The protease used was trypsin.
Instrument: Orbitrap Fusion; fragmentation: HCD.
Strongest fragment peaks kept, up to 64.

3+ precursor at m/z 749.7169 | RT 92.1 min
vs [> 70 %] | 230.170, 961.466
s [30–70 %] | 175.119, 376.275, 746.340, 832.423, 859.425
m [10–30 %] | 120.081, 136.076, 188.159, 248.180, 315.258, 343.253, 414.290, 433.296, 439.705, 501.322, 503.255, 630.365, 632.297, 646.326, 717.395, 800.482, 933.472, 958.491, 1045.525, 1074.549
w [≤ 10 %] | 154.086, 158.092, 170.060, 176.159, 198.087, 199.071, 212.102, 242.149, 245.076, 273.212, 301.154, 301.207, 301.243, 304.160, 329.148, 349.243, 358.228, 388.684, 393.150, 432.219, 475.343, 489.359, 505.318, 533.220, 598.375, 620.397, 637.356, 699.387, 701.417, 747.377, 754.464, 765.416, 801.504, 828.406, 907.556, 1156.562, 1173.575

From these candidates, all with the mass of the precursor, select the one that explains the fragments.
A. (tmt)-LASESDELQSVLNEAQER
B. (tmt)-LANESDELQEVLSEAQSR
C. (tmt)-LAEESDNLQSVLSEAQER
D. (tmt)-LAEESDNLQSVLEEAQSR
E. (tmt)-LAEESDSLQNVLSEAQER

The answer is A. Series b and y, matched ions: 18 for A, 4 for B, 8 for C, 4 for D and 12 for E.

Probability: 99%
Explained peaks:
158.092: y1-17
175.119: y1
230.170: cleaved tag
242.149: int LQ
245.076: int DE
304.160: y2
315.258: a1
343.253: b1
414.290: b2
432.219: y3
501.322: b3
503.255: y4
630.365: b4
632.297: y5
699.387: b5-18
717.395: b5
746.340: y6
832.423: b6
859.425: y7
933.472: a7
958.491: y8
961.466: b7
1045.525: y9
1074.549: b8
1156.562: y10-17
1173.575: y10